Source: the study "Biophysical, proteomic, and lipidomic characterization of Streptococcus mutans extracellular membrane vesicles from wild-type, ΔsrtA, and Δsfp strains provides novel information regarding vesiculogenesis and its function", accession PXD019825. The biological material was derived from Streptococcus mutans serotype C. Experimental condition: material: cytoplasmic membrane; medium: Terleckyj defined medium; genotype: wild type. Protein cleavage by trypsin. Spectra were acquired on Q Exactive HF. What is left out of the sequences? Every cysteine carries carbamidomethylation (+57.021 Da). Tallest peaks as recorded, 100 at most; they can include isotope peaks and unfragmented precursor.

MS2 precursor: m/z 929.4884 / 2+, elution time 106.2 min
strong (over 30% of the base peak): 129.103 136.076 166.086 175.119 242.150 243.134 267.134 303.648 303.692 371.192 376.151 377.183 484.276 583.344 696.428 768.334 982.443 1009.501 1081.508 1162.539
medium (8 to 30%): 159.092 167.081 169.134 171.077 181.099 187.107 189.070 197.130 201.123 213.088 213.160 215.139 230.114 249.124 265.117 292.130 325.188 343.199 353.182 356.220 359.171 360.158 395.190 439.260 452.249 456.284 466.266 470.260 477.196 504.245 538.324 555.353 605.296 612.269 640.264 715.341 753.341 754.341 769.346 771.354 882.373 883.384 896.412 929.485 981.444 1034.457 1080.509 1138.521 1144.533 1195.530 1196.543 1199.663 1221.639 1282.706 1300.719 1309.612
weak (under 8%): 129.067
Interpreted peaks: immonium Y = 136.076; b6+ = 583.344; b5+ = 484.276; b4+ = 371.192; internal LE = 243.134; b3+ = 242.150; y1+ = 166.086; y2+ = 267.134; internal PYD = 376.151; y3-H2O+ = 377.183; y9+ = 1162.539; b7+ = 696.428; a5+ = 456.284; internal LEL = 356.220; b12+ = 1300.719; a4+ = 343.199; internal PYDTY = 640.264; y2-H2O+ = 249.124; a6+ = 555.353; b11+ = 1199.663; b4-H2O+ = 353.182; internal PYDT = 477.196; y9-H2O+ = 1144.533; b12-H2O+ = 1282.706; internal KPYD = 504.245; internal LE-CO = 215.139; b5-H2O+ = 466.266; internal QT = 230.114; internal YQ = 292.130; p++ = 929.485; internal LV = 213.160; y3+ = 395.190; internal TY = 265.117; b2+ = 129.067
Interpretation: GALELVIKPYDTYQTF
Reliability: 99%
PTMs: none | Error: +3.4 ppm | Cleavages seen: 11 of 15 | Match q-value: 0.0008 | Protein's organism: Streptococcus mutans | Neutral mass: 1856.962 Da | Specificity: one end was not made by the enzyme | Residues whose order the peaks leave open: G1-A2, K8-D11